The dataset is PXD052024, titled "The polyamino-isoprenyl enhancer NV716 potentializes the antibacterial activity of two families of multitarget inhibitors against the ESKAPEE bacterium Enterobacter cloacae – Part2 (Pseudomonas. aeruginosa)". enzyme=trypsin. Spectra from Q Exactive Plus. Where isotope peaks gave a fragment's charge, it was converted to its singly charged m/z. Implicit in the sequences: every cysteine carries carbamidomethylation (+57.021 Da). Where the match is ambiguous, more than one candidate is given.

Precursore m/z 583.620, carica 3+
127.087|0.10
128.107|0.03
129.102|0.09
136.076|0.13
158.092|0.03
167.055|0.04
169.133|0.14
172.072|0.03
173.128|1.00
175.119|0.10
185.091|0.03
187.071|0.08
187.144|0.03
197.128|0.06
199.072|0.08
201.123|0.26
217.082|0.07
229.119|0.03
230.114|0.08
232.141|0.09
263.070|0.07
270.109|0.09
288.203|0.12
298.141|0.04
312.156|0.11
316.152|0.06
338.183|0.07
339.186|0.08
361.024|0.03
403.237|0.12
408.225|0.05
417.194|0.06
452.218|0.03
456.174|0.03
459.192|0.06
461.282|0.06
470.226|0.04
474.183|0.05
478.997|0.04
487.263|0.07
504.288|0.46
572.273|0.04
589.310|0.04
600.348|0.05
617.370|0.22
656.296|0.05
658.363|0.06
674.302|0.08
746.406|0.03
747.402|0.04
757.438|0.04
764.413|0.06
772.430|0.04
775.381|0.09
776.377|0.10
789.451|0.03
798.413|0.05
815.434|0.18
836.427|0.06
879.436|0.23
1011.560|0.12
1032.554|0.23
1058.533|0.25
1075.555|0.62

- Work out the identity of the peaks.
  [(158.09, "y1-NH3"), (169.13, "int PV-CO"), (173.13, "a2"), (175.12, "y1"), (187.07, "int GE"), (197.13, "int PV"), (199.07, "int DT-H2O"), (201.12, "b2"), (217.08, "int DT"), (229.12, "int ID"), (230.11, "int TAG"), (232.14, "y2"), (263.07, "int DM(+15.99)"), (298.14, "b3-H2O"), (312.16, "int PVD"), (316.15, "b3"), (403.24, "y3"), (417.19, "b4"), (459.19, "int PVDM(+15.99)"), (470.23, "b5-H2O"), (487.26, "y4-NH3"), (504.29, "y4"), (572.27, "int PVDM(+15.99)I"), (600.35, "y5-NH3"), (617.37, "y5"), (656.30, "b7-H2O"), (674.30, "b7"), (746.41, "y6-H2O"), (764.41, "y6"), (815.43, "y7-CH4SO"), (879.44, "y7"), (1011.56, "y9-CH4SO"), (1058.53, "y9-NH3"), (1075.56, "y9")]

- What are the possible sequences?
  - SIDTAGEPVDM(+15.99)ITK(+43.01)GR (0.90)

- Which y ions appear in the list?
  y1, y2, y3, y4, y5, y6, y7 and y9.